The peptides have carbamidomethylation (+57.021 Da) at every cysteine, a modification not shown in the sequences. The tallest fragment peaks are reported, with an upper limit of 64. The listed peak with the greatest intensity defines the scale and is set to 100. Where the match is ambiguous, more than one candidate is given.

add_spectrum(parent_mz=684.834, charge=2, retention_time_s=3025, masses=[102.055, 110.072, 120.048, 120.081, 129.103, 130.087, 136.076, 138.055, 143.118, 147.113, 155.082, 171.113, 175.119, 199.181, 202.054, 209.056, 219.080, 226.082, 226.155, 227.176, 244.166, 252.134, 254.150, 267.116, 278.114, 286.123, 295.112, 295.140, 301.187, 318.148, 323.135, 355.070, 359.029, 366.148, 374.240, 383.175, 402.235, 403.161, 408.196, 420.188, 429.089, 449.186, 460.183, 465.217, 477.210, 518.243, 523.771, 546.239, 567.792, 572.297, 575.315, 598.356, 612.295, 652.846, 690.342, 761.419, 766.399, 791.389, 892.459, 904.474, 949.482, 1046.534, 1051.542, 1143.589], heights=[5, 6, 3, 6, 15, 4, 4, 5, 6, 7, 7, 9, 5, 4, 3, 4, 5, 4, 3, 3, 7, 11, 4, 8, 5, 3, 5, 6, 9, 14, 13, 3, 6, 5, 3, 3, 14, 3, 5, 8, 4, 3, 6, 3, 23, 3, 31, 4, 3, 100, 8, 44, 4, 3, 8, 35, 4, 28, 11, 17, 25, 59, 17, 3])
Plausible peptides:
1. [Gln->pyro-Glu]-QNPPGMYPVTGPK, probability 99%
Chemical formula: C62H93N15O18S; Intensity explained: 70%; Order taken from the database: Q1-N2, P8-V9
Labelled peaks: 147.11 [y1]; 244.17 [y2]; 301.19 [y3]; 402.24 [y4]; 598.36 [y6]; 761.42 [y7]; 892.46 [y8]; 949.48 [y9]; 1046.53 [y10]; 523.77 [y10 2+]; 1143.59 [y11]; 572.30 [y11 2+]; 226.08 [b2]; 323.14 [b3]; 420.19 [b4]; 477.21 [b5]; 129.10 [y1-H2O]; 130.09 [y1-NH3]; 226.16 [y2-H2O]; 209.06 [b2-NH3]; 403.16 [b4-NH3]; 460.18 [b5-NH3]; 295.14 [a3]; 155.08 [internal-PG]; 252.13 [internal-PPG]; 267.12 [internal-MY-CO]; 286.12 [internal-PGM]; 295.11 [internal-MY]; 383.18 [internal-PPGM]; 449.19 [internal-PGMY]; 546.24 [internal-PPGMY]; 136.08 [imm Y]
Apparently also in the isolation window: VAM[Oxidation]FLTDSNNIK (2+), giving 171.11 [b2]; 318.15 [b3]; 374.24 [y3]; 465.22 [b4]; 575.32 [y5]; 690.34 [y6]; 791.39 [y7]; 904.47 [y8]; 1051.54 [y9]

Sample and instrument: The sample is from Homo sapiens. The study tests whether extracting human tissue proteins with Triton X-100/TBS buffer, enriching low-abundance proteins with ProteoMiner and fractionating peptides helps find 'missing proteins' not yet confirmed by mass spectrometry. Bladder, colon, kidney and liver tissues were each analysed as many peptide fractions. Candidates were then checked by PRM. Sample details: material: bladder tissue; method: LC-MS/MS, Q Exactive HF. Peptide fragmentation: HCD.